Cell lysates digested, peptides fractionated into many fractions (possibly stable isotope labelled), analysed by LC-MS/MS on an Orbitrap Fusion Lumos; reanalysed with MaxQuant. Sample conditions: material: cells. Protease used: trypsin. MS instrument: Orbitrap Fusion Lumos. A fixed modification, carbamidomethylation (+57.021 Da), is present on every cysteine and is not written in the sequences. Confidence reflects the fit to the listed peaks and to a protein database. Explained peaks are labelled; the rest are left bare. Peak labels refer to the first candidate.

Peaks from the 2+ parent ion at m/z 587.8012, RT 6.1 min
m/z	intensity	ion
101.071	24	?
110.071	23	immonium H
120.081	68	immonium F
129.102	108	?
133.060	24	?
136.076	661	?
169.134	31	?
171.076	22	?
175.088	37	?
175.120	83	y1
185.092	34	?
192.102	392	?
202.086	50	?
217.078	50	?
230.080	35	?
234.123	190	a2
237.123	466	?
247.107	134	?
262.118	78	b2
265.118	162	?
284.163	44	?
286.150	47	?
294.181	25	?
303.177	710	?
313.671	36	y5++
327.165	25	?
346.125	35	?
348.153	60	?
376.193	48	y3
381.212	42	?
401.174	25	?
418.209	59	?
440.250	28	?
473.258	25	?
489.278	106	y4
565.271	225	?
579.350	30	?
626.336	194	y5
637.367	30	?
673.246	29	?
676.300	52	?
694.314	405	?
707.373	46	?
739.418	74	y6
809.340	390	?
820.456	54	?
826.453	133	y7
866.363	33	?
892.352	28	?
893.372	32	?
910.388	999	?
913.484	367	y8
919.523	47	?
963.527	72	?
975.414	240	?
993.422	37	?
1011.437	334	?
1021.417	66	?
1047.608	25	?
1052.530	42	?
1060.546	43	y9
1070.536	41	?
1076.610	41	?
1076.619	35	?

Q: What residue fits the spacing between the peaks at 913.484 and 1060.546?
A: The difference is 147.062, which corresponds to phenylalanine (F), residue mass 147.068.

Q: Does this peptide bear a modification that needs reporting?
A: None.

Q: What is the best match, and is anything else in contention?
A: NFSSLHLNSR (0.99)